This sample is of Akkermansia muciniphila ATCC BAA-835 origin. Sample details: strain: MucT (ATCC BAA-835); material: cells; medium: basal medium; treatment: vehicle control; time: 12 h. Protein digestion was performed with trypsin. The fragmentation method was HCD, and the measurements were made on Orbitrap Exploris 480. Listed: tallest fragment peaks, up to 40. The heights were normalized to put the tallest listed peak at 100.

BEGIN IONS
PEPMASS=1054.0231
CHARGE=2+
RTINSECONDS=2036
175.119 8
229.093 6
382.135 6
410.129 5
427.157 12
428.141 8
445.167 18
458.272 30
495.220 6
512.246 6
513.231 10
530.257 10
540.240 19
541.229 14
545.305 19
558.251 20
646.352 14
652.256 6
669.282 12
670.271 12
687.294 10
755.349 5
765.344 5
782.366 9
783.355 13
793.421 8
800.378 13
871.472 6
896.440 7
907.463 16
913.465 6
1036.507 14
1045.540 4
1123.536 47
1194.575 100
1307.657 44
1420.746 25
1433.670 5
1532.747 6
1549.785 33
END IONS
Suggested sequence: ESNNIELIASENFTSPSVR
Confidence: 99%
Modifications: none
Elemental formula: C89H143N25O34
Theoretical neutral mass: 2106.0229 Da
Error: +4.1 ppm
Cleavages seen: 13 of 18
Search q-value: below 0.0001
Protein: Serine hydroxymethyltransferase (glyA, B2UM06)
Species: Akkermansia muciniphila
Stretches of unproven order: E1-N4, P16-V18
Peak assignments:
- y11, 1194.575
- y10, 1123.536
- y12, 1307.657
- y14, 1549.785
- y4, 458.272
- y13, 1420.746
- b5, 558.251
- b5-H2O, 540.240
- y5, 545.305
- b4, 445.167
- y8, 907.463
- y9, 1036.507
- b5-NH3, 541.229
- y6, 646.352
- b7-NH3, 783.355
- b7, 800.378
- b6-H2O, 669.282
- b6-NH3, 670.271
- b4-H2O, 427.157
- b6, 687.294
- a5, 530.257
- b7-H2O, 782.366
- b4-NH3, 428.141
- y1, 175.119
- y7, 793.421
- b8-NH3, 896.440
- y14-NH3, 1532.747
- b8, 913.465
- NN internal, 229.093